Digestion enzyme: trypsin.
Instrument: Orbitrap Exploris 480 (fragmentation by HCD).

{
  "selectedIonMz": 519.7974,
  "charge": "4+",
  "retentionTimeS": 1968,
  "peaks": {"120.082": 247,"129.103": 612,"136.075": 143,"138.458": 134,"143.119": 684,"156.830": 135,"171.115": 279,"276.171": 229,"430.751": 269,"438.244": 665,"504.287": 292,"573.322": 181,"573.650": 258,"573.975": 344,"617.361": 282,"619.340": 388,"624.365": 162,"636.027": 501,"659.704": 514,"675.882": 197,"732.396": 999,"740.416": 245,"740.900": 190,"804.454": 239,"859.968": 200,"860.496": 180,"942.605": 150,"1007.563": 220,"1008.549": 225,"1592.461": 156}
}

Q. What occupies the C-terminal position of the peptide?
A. It is arginine (R).

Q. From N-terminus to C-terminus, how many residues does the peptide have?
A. Number of residues: 18.

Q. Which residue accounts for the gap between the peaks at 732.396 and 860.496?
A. The difference is 128.100, which corresponds to lysine (K), residue mass 128.095.

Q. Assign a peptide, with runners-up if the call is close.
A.
* VAGIQKEIMVFKDEIVTR (confidence 0.99)

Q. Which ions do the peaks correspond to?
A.
120.08	immonium F
143.12	a(2)
171.12	b(2)
276.17	y(2)
430.75	y(7)^2
504.29	y(8)^2
619.34	y(10)^2
636.03	y(16)^3
659.70	y(17)^3
675.88	y(11)^2
732.40	y(6)
804.45	y(13)^2
859.97	y(14)-17^2
860.50	y(7)
1007.56	y(8)

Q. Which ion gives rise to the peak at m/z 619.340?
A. It is y(10)^2 at m/z 619.340: the last 10 residues (MVFKDEIVTR), charge 2+.